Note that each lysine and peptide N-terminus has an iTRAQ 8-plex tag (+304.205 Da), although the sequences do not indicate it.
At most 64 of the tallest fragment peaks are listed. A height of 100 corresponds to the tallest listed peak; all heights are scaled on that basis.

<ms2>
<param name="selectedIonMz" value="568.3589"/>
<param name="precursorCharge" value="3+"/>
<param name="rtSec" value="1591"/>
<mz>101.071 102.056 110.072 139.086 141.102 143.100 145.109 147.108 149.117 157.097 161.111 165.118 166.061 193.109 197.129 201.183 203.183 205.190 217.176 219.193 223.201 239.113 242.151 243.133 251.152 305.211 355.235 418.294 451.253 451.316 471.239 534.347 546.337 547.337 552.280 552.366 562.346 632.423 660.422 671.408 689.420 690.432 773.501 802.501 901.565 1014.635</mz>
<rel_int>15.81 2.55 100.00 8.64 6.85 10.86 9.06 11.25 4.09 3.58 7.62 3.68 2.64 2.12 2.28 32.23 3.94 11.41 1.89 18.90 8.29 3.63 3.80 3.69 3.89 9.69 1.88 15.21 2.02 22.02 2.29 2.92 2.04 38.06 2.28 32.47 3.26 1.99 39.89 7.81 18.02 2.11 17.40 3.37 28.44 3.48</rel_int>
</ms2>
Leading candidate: LEILQIHTK, probability 99%
Modifications: only the fixed ones
Molecular formula: C64[13C]14H135N19[15N]2O20
Precursor mass error: -3.2 ppm
Peak annotations:
* 101.071 = imm(Q)
* 102.056 = imm(E)
* 110.072 = imm(H)
* 239.113 = internal-HT
* 242.151 = internal-LQ
* 243.133 = internal-EI
* 305.211 = tag ion
* 418.294 = b1
* 451.316 = y1
* 534.347 = y2-H2O
* 547.337 = b2
* 552.366 = y2
* 562.346 = precursor-H2O+++
* 632.423 = a3
* 660.422 = b3
* 671.408 = y3-H2O
* 689.420 = y3
* 773.501 = b4
* 802.501 = y4
* 901.565 = b5
* 1014.635 = b6

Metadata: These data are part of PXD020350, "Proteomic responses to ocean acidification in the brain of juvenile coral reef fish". Origin (species): Acanthochromis polyacanthus. Sample conditions: material: whole brain; time: juvenile, 5 weeks old; extract: protein, tryptic peptides, SCX fractionated; mixed channels: control and elevated CO2 (short-term, long-term, inter-generational) for sensitive and tolerant parental phenotypes. Proteolysis was carried out with trypsin. Data acquired on Q Exactive HF.